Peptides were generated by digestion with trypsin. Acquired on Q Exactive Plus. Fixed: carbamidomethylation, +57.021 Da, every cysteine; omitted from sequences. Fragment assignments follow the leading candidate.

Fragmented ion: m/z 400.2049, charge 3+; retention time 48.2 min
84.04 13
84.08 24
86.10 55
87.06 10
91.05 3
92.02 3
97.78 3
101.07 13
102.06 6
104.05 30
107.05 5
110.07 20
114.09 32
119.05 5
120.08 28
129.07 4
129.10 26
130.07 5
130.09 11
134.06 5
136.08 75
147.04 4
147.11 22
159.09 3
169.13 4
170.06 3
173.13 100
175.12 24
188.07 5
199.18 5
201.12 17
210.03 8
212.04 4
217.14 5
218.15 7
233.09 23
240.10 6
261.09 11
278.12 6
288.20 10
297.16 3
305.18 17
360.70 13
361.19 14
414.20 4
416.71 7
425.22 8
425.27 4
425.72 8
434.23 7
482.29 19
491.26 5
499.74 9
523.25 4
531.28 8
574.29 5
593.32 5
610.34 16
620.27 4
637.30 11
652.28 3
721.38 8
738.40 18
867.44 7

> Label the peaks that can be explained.
mz,ion
175.12,y(1) +R
288.20,y(2) +L
425.27,y(3) +H
482.29,y(4) +G
610.34,y(5) +Q
738.40,y(6) +Q
867.44,y(7) +E
434.23,y(7)^2+
499.74,y(8)^2+ +M
201.12,b(2) +SL
593.32,y(5)-17
297.16,y(5)-17^2+
721.38,y(6)-17
361.19,y(6)-17^2+
425.22,y(7)-18^2+
173.13,a(2)
233.09,ME-28 internal
261.09,ME internal
84.04,imm. E-18
86.10,imm. L/I
101.07,imm. Q
102.06,imm. E
104.05,imm. M
110.07,imm. H
425.72,y(7)-18^2+ M+1

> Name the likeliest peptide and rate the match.
SLMEQQGHLR (99%)

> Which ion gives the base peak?
The ion a(2) accounts for m/z 173.13: the first 2 residues (SL), charge 1+, minus CO.

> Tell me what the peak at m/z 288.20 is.
m/z 288.20 is due to y(2), that is, the last 2 residues (LR), charge 1+.

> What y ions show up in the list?
y1, y2, y3, y4, y5, y6, y7 and y8.

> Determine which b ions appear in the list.
b2.